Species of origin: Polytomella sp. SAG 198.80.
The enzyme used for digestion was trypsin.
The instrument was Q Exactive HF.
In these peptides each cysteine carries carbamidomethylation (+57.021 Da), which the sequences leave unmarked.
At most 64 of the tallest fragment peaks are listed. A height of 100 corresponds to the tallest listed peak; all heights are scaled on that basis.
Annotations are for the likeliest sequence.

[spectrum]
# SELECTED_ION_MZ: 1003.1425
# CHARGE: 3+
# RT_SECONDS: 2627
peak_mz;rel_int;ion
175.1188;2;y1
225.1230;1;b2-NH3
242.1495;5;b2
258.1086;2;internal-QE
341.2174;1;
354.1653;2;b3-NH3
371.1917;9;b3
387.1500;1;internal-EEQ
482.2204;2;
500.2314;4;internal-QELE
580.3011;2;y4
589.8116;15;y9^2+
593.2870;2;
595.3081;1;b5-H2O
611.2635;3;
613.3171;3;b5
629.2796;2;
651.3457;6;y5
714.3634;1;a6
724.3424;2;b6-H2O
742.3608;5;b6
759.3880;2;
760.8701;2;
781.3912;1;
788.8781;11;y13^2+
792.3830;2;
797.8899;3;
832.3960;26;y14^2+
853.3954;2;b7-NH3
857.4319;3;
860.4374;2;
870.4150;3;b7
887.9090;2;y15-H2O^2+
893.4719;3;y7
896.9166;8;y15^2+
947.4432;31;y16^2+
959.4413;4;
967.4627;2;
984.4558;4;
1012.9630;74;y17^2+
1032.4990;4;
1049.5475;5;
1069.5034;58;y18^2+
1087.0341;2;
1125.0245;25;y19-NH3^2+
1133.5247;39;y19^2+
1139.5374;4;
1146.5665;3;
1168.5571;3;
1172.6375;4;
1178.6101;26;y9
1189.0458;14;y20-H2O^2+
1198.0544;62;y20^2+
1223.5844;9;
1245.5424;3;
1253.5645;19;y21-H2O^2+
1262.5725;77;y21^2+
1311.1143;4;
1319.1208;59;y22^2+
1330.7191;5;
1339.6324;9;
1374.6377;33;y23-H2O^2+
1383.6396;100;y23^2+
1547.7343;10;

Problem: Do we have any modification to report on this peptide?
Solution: No modifications to list.

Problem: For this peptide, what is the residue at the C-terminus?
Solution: Arginine, R.

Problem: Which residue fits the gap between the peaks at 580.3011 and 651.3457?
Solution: That is a gap of 71.0446, so it matches alanine (A) (residue mass 71.0371).

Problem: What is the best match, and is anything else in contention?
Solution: LQELEEQIMTESGPEDERLEALYER (almost certain, 99%)

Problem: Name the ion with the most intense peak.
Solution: That peak, m/z 1383.6396, is y23^2+: the last 23 residues (ELEEQIMTESGPEDERLEALYER), charge 2+.

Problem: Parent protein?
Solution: ABC transporter domain-containing protein (PPAR00522_LOCUS490, A0A7S0UP19, Polytomella parva), residues 147 to 171.